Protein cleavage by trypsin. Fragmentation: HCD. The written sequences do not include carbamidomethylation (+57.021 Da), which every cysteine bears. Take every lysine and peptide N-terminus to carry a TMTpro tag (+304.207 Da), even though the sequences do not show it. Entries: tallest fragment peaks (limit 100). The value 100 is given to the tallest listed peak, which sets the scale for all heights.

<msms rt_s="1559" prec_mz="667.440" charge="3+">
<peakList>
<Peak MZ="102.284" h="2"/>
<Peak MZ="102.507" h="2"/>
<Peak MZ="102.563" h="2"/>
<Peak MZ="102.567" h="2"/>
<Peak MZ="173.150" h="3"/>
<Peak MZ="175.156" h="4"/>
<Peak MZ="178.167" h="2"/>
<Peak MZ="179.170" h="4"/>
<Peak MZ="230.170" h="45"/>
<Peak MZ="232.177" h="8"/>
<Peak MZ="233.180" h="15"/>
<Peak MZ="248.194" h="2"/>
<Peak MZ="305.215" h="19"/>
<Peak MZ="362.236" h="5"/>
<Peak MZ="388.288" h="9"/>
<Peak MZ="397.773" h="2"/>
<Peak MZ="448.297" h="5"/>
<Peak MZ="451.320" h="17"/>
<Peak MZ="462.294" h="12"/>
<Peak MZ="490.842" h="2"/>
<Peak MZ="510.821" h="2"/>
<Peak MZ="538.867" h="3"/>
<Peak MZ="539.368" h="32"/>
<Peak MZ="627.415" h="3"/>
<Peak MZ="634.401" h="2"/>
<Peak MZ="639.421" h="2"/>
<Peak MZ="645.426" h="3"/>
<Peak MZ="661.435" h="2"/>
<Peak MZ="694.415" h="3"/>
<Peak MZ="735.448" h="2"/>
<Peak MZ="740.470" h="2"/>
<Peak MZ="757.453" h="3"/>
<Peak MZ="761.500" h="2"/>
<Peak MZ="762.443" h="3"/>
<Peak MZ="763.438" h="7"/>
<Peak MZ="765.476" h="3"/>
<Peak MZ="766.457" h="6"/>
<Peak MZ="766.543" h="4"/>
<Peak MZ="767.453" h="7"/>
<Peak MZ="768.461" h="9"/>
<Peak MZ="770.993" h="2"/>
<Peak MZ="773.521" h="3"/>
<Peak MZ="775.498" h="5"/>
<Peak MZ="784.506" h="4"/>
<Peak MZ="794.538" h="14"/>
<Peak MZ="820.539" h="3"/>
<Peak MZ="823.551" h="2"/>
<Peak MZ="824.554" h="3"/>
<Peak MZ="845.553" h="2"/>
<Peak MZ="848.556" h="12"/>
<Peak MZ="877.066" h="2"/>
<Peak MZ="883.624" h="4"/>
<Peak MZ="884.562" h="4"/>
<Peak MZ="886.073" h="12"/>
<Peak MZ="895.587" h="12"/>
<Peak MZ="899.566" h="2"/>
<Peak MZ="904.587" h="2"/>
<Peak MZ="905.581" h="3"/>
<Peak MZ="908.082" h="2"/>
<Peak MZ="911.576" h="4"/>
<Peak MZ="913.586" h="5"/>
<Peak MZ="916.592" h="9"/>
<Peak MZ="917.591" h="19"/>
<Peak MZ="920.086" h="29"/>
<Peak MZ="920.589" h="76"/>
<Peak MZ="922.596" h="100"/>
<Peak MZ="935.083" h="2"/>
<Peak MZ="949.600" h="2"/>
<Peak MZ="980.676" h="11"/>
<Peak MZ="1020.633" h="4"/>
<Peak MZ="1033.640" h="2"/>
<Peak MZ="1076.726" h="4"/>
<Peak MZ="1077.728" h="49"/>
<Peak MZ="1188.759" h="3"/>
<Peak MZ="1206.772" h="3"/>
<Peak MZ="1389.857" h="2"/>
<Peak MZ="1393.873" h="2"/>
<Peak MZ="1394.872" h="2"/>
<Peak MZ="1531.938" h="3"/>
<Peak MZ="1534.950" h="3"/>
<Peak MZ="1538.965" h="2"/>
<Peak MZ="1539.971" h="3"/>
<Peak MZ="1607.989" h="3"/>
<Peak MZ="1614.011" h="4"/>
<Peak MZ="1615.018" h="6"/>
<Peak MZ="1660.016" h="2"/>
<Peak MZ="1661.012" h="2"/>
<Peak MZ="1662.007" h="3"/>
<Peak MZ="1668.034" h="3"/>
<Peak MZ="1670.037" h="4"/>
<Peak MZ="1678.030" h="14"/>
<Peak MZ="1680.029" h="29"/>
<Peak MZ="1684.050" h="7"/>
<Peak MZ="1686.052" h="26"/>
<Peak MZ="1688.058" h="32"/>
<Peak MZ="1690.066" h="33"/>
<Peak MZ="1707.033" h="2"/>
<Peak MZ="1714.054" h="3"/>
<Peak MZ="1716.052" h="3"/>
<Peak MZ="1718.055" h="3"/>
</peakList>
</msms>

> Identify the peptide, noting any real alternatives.
GKEPPKK (firm, 99%)

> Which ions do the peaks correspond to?
305.215 is intact tag, 362.236 is b1, 397.773 is b2^2+, 451.320 is y1, 462.294 is b3^2+, 490.842 is y3^2+, 510.821 is b4^2+, 539.368 is y4^2+, 627.415 is internal PPK, 661.435 is precursor-18^3+, 766.543 is a2, 775.498 is b6^2+, 794.538 is b2, 883.624 is y2, 895.587 is a3, 980.676 is y3, 1020.633 is b4, 1077.728 is y4, 1188.759 is y5-18, 1206.772 is y5

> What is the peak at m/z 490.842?
The peak at m/z 490.842 is the ion y3^2+, which here means the last 3 residues (PKK), charge 2+.

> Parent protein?
Heterogeneous nuclear ribonucleoprotein D-like (HNRNPDL, O14979, Homo sapiens), residues 228 to 234.

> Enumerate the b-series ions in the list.
b1, b2, b3, b4 and b6.

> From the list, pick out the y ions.
y1, y2, y3, y4 and y5.